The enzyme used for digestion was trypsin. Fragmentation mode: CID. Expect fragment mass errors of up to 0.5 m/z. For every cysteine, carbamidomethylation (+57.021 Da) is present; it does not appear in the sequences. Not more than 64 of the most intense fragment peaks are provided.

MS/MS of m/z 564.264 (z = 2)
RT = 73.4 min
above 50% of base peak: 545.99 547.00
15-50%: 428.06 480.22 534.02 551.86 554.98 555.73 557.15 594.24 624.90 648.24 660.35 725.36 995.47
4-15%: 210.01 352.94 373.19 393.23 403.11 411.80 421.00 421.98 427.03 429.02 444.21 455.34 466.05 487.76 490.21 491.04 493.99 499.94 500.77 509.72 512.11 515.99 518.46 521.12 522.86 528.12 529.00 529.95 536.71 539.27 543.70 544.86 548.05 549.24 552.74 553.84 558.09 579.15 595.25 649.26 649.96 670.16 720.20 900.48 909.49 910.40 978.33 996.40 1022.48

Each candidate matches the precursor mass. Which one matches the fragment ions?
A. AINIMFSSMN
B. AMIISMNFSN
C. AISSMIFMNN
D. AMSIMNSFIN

Best fit: D
How many b and y ions match? 3 for A, 3 for B, 2 for C and 8 for D.

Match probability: 99%
Peaks accounted for:
y4	480.22
b9	995.47
b6	648.24
y5	594.24
y6	725.36
b9 iso1	996.40
y5 iso1	595.25
b6 iso1	649.26
b4	403.11
b9-NH3	978.33
y3	393.23